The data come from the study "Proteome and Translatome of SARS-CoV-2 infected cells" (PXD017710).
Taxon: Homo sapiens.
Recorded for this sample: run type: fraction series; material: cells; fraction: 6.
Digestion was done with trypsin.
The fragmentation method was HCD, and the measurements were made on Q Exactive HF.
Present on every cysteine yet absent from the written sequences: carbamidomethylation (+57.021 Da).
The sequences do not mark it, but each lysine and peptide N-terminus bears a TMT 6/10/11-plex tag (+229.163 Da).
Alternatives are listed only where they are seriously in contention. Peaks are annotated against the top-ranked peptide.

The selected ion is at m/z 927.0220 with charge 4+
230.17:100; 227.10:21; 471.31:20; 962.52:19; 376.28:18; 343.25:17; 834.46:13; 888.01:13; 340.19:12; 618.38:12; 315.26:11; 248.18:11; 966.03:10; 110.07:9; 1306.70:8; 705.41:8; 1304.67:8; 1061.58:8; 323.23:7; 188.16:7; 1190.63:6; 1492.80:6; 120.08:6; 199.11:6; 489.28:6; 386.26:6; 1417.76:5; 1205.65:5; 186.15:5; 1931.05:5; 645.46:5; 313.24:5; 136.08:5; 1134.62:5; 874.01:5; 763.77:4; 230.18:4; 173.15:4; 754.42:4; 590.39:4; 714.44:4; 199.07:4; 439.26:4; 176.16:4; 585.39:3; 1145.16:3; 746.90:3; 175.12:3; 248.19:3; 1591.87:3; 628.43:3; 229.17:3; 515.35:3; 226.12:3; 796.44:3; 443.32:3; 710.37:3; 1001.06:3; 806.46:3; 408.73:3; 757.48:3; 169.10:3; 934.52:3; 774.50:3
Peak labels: 376.28 (y1); 645.46 (y3); 323.23 (y3++); 774.50 (y4); 1134.62 (y7); 1205.65 (y8); 1306.70 (y9); 1492.80 (y11); 746.90 (y11++); 1591.87 (y12); 796.44 (y12++); 1931.05 (y15); 966.03 (y15++); 343.25 (b1); 471.31 (b2); 618.38 (b3); 705.41 (b4); 834.46 (b5); 962.52 (b6); 1061.58 (b7); 1190.63 (b8); 1304.67 (b9); 1417.76 (b10); 888.01 (b11++); 1001.06 (b13++); 515.35 (y2-NH3); 628.43 (y3-NH3); 757.48 (y4-NH3); 315.26 (a1); 443.32 (a2); 590.39 (a3); 806.46 (a5); 934.52 (a6); 199.11 (internal-PE-CO); 227.10 (internal-PE); 340.19 (internal-PEI); 439.26 (internal-PEIV); 585.39 (internal-NIK); 714.44 (internal-ENIK); 120.08 (immonium F); 230.17 (intact tag)
Suggested sequence: LQFSEQVENIKPEIVSVTAACEELRK - very high, 99%
Mass error: +4.4 ppm
Matched intensity: 79%
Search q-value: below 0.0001
Taxon: Homo sapiens